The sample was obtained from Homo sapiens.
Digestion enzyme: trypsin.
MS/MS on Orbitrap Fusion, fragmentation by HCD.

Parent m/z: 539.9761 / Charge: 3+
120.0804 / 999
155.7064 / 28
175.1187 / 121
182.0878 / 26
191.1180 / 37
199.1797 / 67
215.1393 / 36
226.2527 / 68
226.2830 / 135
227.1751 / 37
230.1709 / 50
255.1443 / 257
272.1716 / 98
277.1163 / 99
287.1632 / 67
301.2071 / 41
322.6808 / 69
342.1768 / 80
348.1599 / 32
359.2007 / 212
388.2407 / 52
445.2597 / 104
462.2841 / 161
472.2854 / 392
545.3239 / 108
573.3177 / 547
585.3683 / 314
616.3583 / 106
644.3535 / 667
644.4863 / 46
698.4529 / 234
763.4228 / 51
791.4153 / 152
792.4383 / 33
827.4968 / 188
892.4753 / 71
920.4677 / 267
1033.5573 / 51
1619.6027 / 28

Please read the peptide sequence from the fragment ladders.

A neutral mass of 1616.906 Da follows from the precursor at m/z 539.9761 with charge 3+.

y series, read from the C-terminus, starting from water plus a proton (19.018):
y1 175.1187: +156.1009 = R
y2 272.1716: +97.0529 = P
y3 359.2007: +87.0291 = S
y4 472.2854: +113.0847 = L/I
y5 585.3683: +113.0829 = L/I
y6 698.4529: +113.0846 = L/I
y7 827.4968: +129.0439 = E
From the end of the y ladder to the whole peptide (MH+): 790.42 = a gap, left open

b fragments, read from the N-terminus, starting with one proton (1.007):
b1 301.2071: +300.1998 = A with the terminal +229.16
b2 388.2407: +87.0336 = S
b3 445.2597: +57.0190 = G
b4 573.3177: +128.0580 = Q
b5 644.3535: +71.0358 = A
b6 791.4153: +147.0618 = F
b7 920.4677: +129.0524 = E
b8 1033.5573: +113.0896 = L/I

Answer: the peptide is [+229.1629]-ASGQAFELILSPR, with calculated mass 1616.909 Da. Caveat: nothing in these steps tells L from I.

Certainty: high
Fragment annotation: 175.1187 [y1] | 272.1716 [y2] | 359.2007 [y3] | 472.2854 [y4] | 585.3683 [y5] | 698.4529 [y6] | 827.4968 [y7] | 301.2071 [b1] | 388.2407 [b2] | 445.2597 [b3] | 573.3177 [b4] | 644.3535 [b5] | 791.4153 [b6] | 920.4677 [b7] | 1033.5573 [b8] | 255.1443 [y2-NH3] | 342.1768 [y3-NH3] | 545.3239 [a4] | 616.3583 [a5] | 763.4228 [a6] | 892.4753 [a7] | 199.1797 [int LI-CO] | 227.1751 [int LI] | 277.1163 [int FE] | 120.0804 [immonium F] | 230.1709 [intact tag]